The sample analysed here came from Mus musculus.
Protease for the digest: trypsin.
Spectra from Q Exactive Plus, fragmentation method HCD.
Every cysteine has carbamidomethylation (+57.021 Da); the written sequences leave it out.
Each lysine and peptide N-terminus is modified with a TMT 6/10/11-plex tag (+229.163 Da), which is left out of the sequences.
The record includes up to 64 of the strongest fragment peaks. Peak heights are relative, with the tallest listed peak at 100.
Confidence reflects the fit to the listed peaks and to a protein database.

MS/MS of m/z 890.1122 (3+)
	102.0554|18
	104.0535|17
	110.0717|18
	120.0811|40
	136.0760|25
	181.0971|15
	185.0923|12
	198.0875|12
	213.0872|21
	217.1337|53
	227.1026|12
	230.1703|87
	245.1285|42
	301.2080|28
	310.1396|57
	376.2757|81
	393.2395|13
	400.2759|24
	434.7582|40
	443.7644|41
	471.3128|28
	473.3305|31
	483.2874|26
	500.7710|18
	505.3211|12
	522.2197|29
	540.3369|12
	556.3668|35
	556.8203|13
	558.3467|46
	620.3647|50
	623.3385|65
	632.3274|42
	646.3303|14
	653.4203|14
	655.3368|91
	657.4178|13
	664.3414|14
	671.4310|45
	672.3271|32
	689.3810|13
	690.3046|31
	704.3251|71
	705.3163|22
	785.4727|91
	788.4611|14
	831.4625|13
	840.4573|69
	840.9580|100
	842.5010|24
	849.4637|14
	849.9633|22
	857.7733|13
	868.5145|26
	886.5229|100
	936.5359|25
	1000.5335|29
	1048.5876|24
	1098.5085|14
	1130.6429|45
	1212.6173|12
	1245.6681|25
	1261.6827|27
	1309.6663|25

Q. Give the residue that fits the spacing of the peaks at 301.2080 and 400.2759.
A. The peaks are 99.0679 apart, matching valine (V) with residue mass 99.0684.

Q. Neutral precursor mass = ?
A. (m/z − 1.00728) × 3 = 2667.315 Da.

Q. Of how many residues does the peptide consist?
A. Residue count: 20.

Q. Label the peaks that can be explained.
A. 376.2757 = y1 +K; 620.3647 = y3 +PM(ox); 1098.5085 = y7; 704.3251 = y10^2+ +PPD; 301.2080 = b1 +A; 400.2759 = b2 +V; 471.3128 = b3 +A; 558.3467 = b4 +S; 671.4310 = b5 +L; 785.4727 = b6 +N; 886.5229 = b7 +T; 1130.6429 = b9 +PF; 1261.6827 = b10 +M; 556.3668 = y3-CH4SO; 689.3810 = y4-H3PO4; 788.4611 = y5-H3PO4; 1000.5335 = y7-H3PO4; 500.7710 = y7-H3PO4^2+; 1212.6173 = y9-H3PO4; 1309.6663 = y10-H3PO4; 655.3368 = y10-H3PO4^2+; 672.3271 = y10-CH4SO^2+; 540.3369 = b4-H2O; 653.4203 = b5-H2O; 868.5145 = b7-H2O; 185.0923 = PD-CO internal; 213.0872 = PD internal; 217.1337 = PF-CO internal; 245.1285 = PF internal; 310.1396 = PPD internal; 522.2197 = PPDPD internal; 104.0535 = immonium M; 120.0811 = immonium F; 230.1703 = whole tag

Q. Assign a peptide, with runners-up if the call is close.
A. AVASLNTPFMPPDPDVS(ph)PM(ox)K - very high

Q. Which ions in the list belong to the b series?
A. b1, b2, b3, b4, b5, b6, b7, b9 and b10.